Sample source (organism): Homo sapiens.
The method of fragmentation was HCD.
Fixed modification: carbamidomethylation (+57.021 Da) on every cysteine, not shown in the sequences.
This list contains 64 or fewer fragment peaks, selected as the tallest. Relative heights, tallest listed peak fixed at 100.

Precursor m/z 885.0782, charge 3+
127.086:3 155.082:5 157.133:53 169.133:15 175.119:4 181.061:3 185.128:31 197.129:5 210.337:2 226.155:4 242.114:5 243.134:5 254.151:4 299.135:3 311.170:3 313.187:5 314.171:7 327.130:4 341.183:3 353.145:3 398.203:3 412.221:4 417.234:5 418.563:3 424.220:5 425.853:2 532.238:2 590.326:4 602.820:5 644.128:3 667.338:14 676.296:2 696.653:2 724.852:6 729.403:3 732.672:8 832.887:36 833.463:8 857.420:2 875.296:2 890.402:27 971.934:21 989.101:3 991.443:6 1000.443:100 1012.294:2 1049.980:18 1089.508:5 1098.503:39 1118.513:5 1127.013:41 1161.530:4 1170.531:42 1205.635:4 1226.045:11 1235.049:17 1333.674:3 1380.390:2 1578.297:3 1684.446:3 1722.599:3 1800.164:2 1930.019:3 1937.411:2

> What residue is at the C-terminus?
Arginine, i.e. R.

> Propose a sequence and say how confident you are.
AIESGPVGYDSEDELEESRGTLGSR
Assignment confidence: confident, 99%

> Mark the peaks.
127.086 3 int. GP-CO
155.082 5 int. GP
157.133 53 a2
169.133 15 int. PV-CO
175.119 4 y1
181.061 3 ?
185.128 31 b2
197.129 5 int. PV
210.337 2 ?
226.155 4 ?
242.114 5 int. SGP
243.134 5 int. IE
254.151 4 int. GPV
299.135 3 ?
311.170 3 int. GPVG
313.187 5 ?
314.171 7 b3
327.130 4 ?
341.183 3 int. SGPV
353.145 3 ?
398.203 3 ?
412.221 4 ?
417.234 5 y8++
418.563 3 ?
424.220 5 ?
425.853 2 ?
532.238 2 int. PVGYD
590.326 4 y6
602.820 5 y11++
644.128 3 ?
667.338 14 y12++
676.296 2 ?
696.653 2 ?
724.852 6 y13++
729.403 3 y7-NH3
732.672 8 ?
832.887 36 y15++
833.463 8 y8
857.420 2 ?
875.296 2 ?
890.402 27 y16++
971.934 21 y17++
989.101 3 ?
991.443 6 y18-H2O++
1000.443 100 y18++
1012.294 2 ?
1049.980 18 y19++
1089.508 5 y20-H2O++
1098.503 39 y20++
1118.513 5 y21-NH3++
1127.013 41 y21++
1161.530 4 y22-H2O++
1170.531 42 y22++
1205.635 4 ?
1226.045 11 y23-H2O++
1235.049 17 y23++
1333.674 3 y12
1380.390 2 ?
1578.297 3 ?
1684.446 3 ?
1722.599 3 ?
1800.164 2 ?
1930.019 3 ?
1937.411 2 ?